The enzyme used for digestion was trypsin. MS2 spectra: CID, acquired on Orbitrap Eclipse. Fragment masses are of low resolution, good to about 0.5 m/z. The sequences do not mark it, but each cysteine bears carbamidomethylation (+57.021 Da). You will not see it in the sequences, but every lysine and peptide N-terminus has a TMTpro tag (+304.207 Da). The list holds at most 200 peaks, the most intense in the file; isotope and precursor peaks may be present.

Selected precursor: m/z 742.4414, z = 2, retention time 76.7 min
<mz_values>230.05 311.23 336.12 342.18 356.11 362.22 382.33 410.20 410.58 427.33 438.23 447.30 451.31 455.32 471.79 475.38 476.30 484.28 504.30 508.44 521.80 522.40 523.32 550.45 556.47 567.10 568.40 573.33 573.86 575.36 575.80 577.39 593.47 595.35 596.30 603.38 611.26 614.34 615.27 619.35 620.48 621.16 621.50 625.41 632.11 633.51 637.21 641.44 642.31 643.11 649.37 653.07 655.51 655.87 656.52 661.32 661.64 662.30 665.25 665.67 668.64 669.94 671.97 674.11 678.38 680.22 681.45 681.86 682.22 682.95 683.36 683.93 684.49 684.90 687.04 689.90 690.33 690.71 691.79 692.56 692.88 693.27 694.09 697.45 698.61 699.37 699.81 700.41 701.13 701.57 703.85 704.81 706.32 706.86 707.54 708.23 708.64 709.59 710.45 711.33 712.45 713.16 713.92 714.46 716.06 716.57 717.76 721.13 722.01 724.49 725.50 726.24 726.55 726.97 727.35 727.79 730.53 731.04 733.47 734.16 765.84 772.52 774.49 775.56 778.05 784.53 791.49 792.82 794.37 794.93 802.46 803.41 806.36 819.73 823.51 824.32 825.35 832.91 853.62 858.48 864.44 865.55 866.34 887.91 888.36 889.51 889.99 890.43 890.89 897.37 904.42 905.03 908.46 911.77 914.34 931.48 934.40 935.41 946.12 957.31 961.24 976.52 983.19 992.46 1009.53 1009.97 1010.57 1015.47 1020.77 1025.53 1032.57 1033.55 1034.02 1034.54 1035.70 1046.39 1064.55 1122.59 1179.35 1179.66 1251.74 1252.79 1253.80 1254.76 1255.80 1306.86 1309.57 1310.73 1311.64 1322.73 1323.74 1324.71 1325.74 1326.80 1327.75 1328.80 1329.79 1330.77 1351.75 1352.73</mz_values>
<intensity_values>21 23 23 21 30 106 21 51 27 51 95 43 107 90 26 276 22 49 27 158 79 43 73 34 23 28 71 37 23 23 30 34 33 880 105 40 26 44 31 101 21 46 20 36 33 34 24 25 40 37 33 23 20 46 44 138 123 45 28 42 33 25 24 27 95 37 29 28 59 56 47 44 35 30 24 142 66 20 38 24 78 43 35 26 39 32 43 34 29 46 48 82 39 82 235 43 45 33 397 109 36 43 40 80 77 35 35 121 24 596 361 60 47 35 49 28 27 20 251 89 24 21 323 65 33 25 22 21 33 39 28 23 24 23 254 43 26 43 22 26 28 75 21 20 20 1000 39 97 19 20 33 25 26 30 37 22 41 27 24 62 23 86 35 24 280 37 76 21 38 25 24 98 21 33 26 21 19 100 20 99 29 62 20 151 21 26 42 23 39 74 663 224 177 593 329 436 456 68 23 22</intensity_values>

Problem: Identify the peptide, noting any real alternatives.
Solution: GLWIDSGK
Est. probability: 0.99

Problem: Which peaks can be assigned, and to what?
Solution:
451.31 y1 +K
508.44 y2 +G
595.35 y3 +S
710.45 y4 +D
823.51 y5 +I
1009.53 y6 +W
1122.59 y7 +L
362.22 b1 +G
475.38 b2 +L
661.32 b3 +W
774.49 b4 +I
889.51 b5 +D
976.52 b6 +S
1033.55 b7 +G
577.39 y3-H2O
447.30 a2
733.47 parent-H2O++
476.30 b2 13C
596.30 y3 13C
711.33 y4 13C
775.56 b4 13C
824.32 y5 13C

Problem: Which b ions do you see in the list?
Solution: b1, b2, b3, b4, b5, b6 and b7.

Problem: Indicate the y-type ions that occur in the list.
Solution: y1, y2, y3, y4, y5, y6 and y7.

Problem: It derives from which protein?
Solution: Putative export associated protein (KY5_1895c, A0A291Q601), residues 517 to 524.